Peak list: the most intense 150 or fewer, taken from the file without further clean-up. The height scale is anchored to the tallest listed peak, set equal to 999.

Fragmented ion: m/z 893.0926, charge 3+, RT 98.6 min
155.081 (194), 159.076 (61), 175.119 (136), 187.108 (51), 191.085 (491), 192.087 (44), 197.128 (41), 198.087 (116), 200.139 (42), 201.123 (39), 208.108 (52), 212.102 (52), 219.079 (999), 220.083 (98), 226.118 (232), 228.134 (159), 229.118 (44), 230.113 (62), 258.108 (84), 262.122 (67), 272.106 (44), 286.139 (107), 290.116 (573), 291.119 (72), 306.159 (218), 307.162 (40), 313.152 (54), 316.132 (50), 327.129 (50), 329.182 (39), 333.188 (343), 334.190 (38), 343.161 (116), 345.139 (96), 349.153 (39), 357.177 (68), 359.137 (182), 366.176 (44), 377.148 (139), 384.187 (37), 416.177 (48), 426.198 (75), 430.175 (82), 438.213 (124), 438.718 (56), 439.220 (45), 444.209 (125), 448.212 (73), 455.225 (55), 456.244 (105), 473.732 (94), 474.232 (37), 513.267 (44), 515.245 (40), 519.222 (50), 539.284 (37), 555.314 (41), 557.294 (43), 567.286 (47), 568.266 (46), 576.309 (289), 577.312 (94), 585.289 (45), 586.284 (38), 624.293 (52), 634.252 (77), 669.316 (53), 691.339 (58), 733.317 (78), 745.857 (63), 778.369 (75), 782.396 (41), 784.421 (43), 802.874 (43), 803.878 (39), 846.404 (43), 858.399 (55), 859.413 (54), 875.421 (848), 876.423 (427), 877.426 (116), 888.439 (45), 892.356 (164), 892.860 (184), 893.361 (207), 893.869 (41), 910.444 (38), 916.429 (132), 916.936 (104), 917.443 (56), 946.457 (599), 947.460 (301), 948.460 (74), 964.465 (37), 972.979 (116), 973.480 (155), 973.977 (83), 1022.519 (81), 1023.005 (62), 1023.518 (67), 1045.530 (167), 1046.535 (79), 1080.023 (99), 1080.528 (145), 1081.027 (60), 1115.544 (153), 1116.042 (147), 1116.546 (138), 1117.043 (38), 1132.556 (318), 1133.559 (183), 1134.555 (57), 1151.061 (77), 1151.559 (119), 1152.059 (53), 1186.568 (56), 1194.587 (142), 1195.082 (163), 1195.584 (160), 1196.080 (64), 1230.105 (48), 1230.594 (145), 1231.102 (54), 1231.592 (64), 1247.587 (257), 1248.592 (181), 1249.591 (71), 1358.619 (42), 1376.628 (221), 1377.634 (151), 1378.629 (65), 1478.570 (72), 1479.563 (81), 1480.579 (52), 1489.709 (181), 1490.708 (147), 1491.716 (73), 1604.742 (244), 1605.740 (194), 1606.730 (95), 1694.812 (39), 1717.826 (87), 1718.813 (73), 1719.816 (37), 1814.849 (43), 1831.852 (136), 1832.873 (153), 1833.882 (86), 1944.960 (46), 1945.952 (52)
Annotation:
m/z 219.079: b2
m/z 875.421: y8
m/z 946.457: y9
m/z 290.116: b3
m/z 191.085: a2
m/z 876.423: y8 M+1
m/z 333.188: y3
m/z 1132.556: y11
m/z 947.460: y9 M+1
m/z 576.309: y5
m/z 1247.587: y12
m/z 1604.742: y15
m/z 226.118: b3-CH4SO
m/z 1376.628: y13
m/z 155.081: b2-CH4SO
m/z 1605.740: y15 M+1
m/z 1133.559: y11 M+1
m/z 359.137: b4-H2O
m/z 1248.592: y12 M+1
m/z 1489.709: y14
m/z 1045.530: y10
m/z 1195.082: y23²⁺ M+1
m/z 1195.584: y23²⁺ M+2
m/z 228.134: internal IN
m/z 973.480: y18²⁺ M+1
m/z 1377.634: y13 M+1
m/z 1490.708: y14 M+1
m/z 1080.528: y20²⁺ M+1
m/z 1194.587: y23²⁺
m/z 377.148: b4
m/z 175.119: y1
m/z 1831.852: y17
m/z 916.429: y17²⁺
m/z 438.213: y8²⁺
m/z 1151.559: y22²⁺ M+1
m/z 972.979: y18²⁺
m/z 877.426: y8 M+2
m/z 343.161: internal NLD
m/z 286.139: internal ADV
m/z 456.244: internal INLD
m/z 916.936: y17²⁺ M+1
m/z 1080.023: y20²⁺
m/z 220.083: b2 M+1
m/z 345.139: internal SAAD
m/z 1606.730: y15 M+2
m/z 577.312: y5 M+1
m/z 473.732: y9²⁺
m/z 1717.826: y16
m/z 258.108: internal AAD
m/z 973.977: y18²⁺ M+2
m/z 430.175: b5-H2O
m/z 1022.519: y19²⁺
m/z 1046.535: y10 M+1
m/z 733.317: b8
m/z 1151.061: y22²⁺
m/z 634.252: b7
m/z 778.369: y7
m/z 948.460: y9 M+2
m/z 1491.716: y14 M+2
m/z 448.212: y4
m/z 291.119: b3 M+1
m/z 1249.591: y12 M+2
m/z 357.177: internal AADV
m/z 262.122: a3
m/z 1378.629: y13 M+2
m/z 1196.080: y23²⁺ M+3
m/z 230.113: internal AAS
m/z 159.076: internal AS
m/z 1081.027: y20²⁺ M+2
m/z 691.339: y6
m/z 1134.555: y11 M+2
m/z 438.718: y8²⁺ M+1
m/z 917.443: y17²⁺ M+2
m/z 455.225: b6-CH4SO
m/z 858.399: y8-NH3
m/z 859.413: y16²⁺
m/z 313.152: b4-CH4SO
m/z 669.316: b8-CH4SO
m/z 1152.059: y22²⁺ M+2
m/z 1945.952: y18 M+1
m/z 624.293: y12²⁺
m/z 212.102: internal AAS-H2O
m/z 187.108: internal SV
m/z 519.222: b6
m/z 1230.105: y24²⁺
m/z 1944.960: y18
m/z 439.220: y8²⁺ M+2
m/z 192.087: a2 M+1
m/z 229.118: internal LD
m/z 272.106: b3-H2O
m/z 1814.849: y17-NH3
m/z 802.874: y15²⁺
m/z 846.404: b9
m/z 1358.619: y13-H2O
m/z 200.139: internal IN-CO
m/z 201.123: internal LD-CO
m/z 349.153: a4
m/z 334.190: y3 M+1
m/z 384.187: b5-CH4SO
m/z 964.465: y18-NH3²⁺
m/z 474.232: y9²⁺ M+1
Best match: M[Oxidation]AASAADVINLDLEDSVAPSDKDSAR (99%)
Modified residues: oxidation on M1
Molecular formula: C109H181N31O45S
Theoretical neutral mass: 2676.2549 Da
Protein match: L-malyl-CoA/beta-methylmalyl-CoA lyase (mclA, Q5LMF5)
Protein positions: 31-56
Taxon: Ruegeria pomeroyi
Order taken from the database: M1-A2, S24-A25

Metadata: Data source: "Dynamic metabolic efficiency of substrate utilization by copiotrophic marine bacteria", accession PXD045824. The study covers Alteromonas macleodii and Ruegeria pomeroyi DSS-3. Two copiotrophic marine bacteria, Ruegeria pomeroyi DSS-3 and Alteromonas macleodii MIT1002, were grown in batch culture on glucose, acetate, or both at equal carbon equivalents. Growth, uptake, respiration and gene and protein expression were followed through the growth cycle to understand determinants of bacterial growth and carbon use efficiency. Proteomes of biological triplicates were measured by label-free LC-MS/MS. Sample conditions: strain: DSS-3; material: cells; medium: acetate. Cleaved with trypsin. Acquisition was done on Orbitrap Fusion.